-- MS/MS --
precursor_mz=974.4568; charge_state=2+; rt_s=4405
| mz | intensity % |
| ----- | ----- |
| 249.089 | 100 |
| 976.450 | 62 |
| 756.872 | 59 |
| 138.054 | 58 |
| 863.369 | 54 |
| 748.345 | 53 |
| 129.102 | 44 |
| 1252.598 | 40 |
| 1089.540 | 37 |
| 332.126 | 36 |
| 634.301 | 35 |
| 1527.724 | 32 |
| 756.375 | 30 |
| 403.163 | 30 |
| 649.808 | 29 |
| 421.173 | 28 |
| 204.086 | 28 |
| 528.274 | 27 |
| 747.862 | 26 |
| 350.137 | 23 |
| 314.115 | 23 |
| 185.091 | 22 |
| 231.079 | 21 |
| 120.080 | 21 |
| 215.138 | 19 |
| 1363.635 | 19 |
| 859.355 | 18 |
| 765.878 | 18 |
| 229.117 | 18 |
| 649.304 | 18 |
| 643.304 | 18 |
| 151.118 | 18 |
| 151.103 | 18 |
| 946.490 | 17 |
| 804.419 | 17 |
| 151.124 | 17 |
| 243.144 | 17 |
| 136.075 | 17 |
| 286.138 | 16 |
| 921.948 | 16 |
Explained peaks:
120.08,F immonium
136.08,Y immonium
185.09,b2-64
229.12,internal-ID
231.08,b2-18
243.14,internal-NK
249.09,b2
286.14,b3-64
332.13,b3-18
350.14,b3
403.16,b4-18
421.17,b4
634.30,y6
748.35,y7
859.36,b7
863.37,y8
976.45,y9
1089.54,y10
1252.60,y11
1363.64,y12-17
1527.72,y13
Suggested sequence: M[Oxidation]TTAFQYIIDNKGIDSD
Confidence: 99%
Modified residues: oxidation on M1 | Share of listed intensity explained: 58% | Source protein: Cathepsin S (CTSS, P25774) | Protein positions: 185-201

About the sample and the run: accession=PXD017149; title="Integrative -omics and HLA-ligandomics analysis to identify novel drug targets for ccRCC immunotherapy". Sample source (organism): Homo sapiens. Sample details: material: tumor tissue; clinical group: clear cell renal cell carcinoma; extract: HLA class II peptides (Tü39 and L243 immunoprecipitation). The peptides went into the measurement without being digested by a protease. Tandem mass spectra were obtained on LTQ Orbitrap by means of HCD fragmentation.